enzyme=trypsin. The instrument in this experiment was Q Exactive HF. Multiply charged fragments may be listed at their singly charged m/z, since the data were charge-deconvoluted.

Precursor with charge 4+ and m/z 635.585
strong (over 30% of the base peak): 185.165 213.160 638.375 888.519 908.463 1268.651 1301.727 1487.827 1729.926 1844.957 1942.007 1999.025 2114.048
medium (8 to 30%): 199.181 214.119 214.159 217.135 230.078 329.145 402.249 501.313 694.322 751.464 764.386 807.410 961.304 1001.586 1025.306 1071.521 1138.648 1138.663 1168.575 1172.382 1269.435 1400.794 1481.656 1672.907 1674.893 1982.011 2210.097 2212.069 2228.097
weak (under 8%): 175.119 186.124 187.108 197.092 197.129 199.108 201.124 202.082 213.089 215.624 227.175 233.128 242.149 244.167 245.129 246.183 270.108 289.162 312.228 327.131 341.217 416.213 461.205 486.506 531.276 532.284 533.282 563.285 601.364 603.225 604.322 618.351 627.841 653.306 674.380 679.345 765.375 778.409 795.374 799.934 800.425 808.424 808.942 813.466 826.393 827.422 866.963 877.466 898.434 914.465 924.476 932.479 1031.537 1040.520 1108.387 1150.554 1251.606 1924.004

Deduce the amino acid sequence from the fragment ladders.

A precursor at m/z 635.585 with charge 4+ means a neutral mass of 2538.311 Da.

y ladder as read from the C-terminus, with water plus a proton (19.018) as the base:
y1 175.119: +156.101 = R
y? 289.162: +114.043 = a gap consistent with N, or G + G
y? 402.249: +113.087 = L/I
y? 501.313: +99.064 = V
y? 638.375: +137.062 = H
y? 751.464: +113.089 = L/I
y? 888.519: +137.055 = H
y? 1138.663: +250.144 = possibly H + L/I (order not shown)
y? 1301.727: +163.064 = Y
y? 1400.794: +99.067 = V
y? 1487.827: +87.033 = S
y? 1672.907: +185.080 = possibly A + N, or G + Q (order not shown)
y? 1729.926: +57.019 = G
y? 1844.957: +115.031 = D
y? 1942.007: +97.050 = P
y? 1999.025: +57.018 = G
y? 2114.048: +115.023 = D
y? 2228.097: +114.049 = N
Gap between the last y ion and the whole peptide (MH+): 311.22 = a gap that this step does not resolve

b series, read from the N-terminus, beginning at a proton (1.007):
b2 213.160: +212.153 = possibly L/I + V (order not shown)
b3 312.228: +99.068 = V

So far the sequence reads [212.153 Da]VNDGPDG[185.080 Da]SVY[250.144 Da]HLHVL[114.043 Da]R, with masses in place of the unread parts. Read L as L or I.

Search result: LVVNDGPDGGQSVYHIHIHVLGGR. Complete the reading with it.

LV accounts for the 212.153 gap (calc. 212.152).
GQ accounts for the 185.080 gap (calc. 185.080).
HI accounts for the 250.144 gap (calc. 250.143).
GG accounts for the 114.043 gap (calc. 114.043).
Total: 2538.309 Da calculated, 2538.311 Da from the precursor.

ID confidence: very high
Explained peaks: 175.12: y1; 289.16: y3; 402.25: y4; 501.31: y5; 638.38: y6; 751.46: y7; 888.52: y8; 1138.66: y10; 1301.73: y11; 1400.79: y12; 1487.83: y13; 1672.91: y15; 1729.93: y16; 1844.96: y17; 1942.01: y18; 1999.03: y19; 2114.05: y20; 2228.10: y21; 213.16: b2; 312.23: b3; 799.93: y14-NH3(2+); 914.47: y17-NH3(2+); 1924.00: y18-H2O; 1982.01: y19-NH3; 2210.10: y21-H2O; 185.17: a2; 186.12: internal VN-CO; 187.11: internal SV; 202.08: internal ND-CO; 213.09: internal PD; 214.12: internal VN; 230.08: internal ND; 270.11: internal DGP; 327.13: internal GPDG; 329.15: internal VND